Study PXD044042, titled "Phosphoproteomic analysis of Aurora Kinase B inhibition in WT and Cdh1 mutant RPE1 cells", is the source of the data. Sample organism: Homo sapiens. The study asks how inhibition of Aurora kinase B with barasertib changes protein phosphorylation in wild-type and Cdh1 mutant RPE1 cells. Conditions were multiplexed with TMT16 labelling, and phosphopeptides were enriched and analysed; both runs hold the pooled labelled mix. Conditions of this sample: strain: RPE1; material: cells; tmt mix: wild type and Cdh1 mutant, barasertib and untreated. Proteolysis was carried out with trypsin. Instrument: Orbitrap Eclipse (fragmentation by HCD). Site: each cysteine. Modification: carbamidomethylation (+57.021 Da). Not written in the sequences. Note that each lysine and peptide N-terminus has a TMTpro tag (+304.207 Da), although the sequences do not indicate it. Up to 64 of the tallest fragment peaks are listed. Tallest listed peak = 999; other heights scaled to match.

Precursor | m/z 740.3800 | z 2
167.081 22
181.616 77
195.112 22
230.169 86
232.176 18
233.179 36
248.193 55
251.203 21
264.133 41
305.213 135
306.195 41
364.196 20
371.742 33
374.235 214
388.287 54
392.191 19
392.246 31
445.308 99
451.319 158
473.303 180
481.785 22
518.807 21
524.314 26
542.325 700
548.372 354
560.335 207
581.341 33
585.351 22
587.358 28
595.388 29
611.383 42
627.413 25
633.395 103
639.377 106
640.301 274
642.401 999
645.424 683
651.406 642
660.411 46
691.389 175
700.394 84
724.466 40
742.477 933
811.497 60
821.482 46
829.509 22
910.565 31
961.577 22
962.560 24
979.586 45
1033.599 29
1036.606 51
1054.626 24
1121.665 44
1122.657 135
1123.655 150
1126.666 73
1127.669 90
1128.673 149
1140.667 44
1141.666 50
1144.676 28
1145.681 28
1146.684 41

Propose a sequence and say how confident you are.
S[Phospho]VS[Phospho]PPPK - 0.99

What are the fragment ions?
| m/z | ion |
|---|---|
| 305.213 | intact tag |
| 371.742 | y4++ |
| 451.319 | y1 |
| 473.303 | b2-H3PO4 |
| 548.372 | y2 |
| 627.413 | y3-H2O |
| 640.301 | b3-H3PO4 |
| 645.424 | y3 |
| 691.389 | p-H3PO4++ |
| 724.466 | y4-H2O |
| 742.477 | y4 |
| 811.497 | y5-H3PO4 |
| 910.565 | y6-H3PO4 |